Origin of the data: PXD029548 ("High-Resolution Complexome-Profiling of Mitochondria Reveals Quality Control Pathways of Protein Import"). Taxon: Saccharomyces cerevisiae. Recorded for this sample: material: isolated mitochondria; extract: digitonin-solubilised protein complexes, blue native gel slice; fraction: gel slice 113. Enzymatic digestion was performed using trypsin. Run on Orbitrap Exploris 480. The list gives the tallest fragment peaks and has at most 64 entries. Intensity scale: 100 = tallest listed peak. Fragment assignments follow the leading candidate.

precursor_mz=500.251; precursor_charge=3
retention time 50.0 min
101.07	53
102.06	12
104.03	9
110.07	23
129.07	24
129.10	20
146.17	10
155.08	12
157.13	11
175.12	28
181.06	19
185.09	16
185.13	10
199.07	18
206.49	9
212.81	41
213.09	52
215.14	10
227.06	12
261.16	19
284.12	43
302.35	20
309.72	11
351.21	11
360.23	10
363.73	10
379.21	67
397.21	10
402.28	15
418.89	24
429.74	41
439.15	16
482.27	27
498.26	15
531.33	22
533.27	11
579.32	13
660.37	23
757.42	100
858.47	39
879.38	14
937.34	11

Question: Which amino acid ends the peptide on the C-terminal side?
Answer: Arginine [R].

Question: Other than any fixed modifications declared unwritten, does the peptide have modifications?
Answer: Nope.

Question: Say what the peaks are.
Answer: y1+ +R (175.12); y3+ +VK (402.28); y4+ +E (531.33); y5+ +E (660.37); y6+ +P (757.42); y6++ (379.21); y7+ +T (858.47); y7++ (429.74); y10++ +DAL (579.32); b2-H2O+ (227.06); b4-H2O+ (439.15); a1+ (102.06); internal-AL-CO (157.13); internal-DP-CO (185.09); internal-AL (185.13); internal-DP (213.09); internal-LT (215.14); internal-PDA (284.12); internal-PDAL (397.21)

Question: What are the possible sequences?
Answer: EDPDALTPEEVKR
P(correct): 0.99
Not ruled out: none found

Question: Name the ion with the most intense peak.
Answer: The peak at m/z 757.42 belongs to y6+, i.e. the last 6 residues (PEEVKR), charge 1+.

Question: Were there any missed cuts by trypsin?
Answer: 1 skipped, after K12.

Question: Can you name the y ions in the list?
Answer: y1, y3, y4, y5, y6, y7 and y10.